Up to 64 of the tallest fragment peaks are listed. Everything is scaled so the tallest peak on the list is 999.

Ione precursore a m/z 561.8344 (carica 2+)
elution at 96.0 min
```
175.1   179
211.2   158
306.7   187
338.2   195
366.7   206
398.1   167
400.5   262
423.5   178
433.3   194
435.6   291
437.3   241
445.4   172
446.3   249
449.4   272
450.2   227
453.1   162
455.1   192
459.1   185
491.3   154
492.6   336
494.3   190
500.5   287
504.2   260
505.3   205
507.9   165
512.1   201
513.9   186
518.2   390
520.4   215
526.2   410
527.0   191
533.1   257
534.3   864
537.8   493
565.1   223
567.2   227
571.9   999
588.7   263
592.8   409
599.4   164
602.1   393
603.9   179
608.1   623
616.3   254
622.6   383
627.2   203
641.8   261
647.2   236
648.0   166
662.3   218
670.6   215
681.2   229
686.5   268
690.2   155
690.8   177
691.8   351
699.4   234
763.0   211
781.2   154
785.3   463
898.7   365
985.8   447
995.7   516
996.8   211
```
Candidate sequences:
1. HSLVDILVAR	high, 99%
PTMs: none
Theoretical neutral mass: 1121.6557 Da
Error: -1.3 ppm
Neutral mass: 1121.654 Da
Order not fixed by the main ion series: D5-A9
Annotated peaks: 175.1: y1, 686.5: y6, 785.3: y7, 898.7: y8, 985.8: y9, 338.2: b3, 437.3: b4, 534.3: b5-H2O

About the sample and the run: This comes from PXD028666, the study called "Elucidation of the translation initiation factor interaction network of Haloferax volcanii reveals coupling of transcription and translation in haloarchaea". Organism: Haloferax volcanii. Sample conditions: material: cytoplasmic extract, nickel affinity eluate; extract: His6-tag co-affinity isolation, tryptic digest. The protein sample was treated with trypsin for digestion. Precursors were fragmented using CID; instrument: LTQ Orbitrap Velos. Fragment m/z values are accurate only to about 0.5.